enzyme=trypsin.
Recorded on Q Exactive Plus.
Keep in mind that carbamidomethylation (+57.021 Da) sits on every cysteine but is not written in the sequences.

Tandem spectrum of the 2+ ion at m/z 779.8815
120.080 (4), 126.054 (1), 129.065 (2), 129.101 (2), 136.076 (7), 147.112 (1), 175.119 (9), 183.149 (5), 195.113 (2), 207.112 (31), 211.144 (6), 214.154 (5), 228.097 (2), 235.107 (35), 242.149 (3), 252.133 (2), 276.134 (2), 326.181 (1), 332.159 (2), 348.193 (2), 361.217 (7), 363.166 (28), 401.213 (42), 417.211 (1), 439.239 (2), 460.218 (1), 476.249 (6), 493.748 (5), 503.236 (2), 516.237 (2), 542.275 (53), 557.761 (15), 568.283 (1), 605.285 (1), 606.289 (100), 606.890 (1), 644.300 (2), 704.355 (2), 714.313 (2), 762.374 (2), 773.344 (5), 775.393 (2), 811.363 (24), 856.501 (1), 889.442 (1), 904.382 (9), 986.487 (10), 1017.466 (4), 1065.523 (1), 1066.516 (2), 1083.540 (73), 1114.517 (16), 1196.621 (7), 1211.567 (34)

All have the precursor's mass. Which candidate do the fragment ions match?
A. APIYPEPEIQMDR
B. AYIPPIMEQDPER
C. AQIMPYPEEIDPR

B fits best.

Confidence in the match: 99%
Fragment ions:
ion	m/z
immonium Y	136.076
y1+	175.119
internal-IP-CO	183.149
internal-PP	195.113
a2+	207.112
internal-IP	211.144
b2+	235.107
b3+	348.193
y3+	401.213
internal-PPIM	439.239
y4+	516.237
y9++	557.761
internal-PPIME	568.283
y10++	606.289
y5+	644.300
internal-PIMEQD	714.313
y6+	773.344
y7+	904.382
y8+	1017.466
y9+	1114.517
y10+	1211.567
Probably co-isolated: SFQLPPNAVEDSVR, 2+, precursor 779.90. Ions: y3+ 361.217, b3+ 363.166, b4+ 476.249, y5+ 605.285, y6+ 704.355, y7+ 775.393, y9+ 986.487, b10+ 1083.540, y11+ 1196.621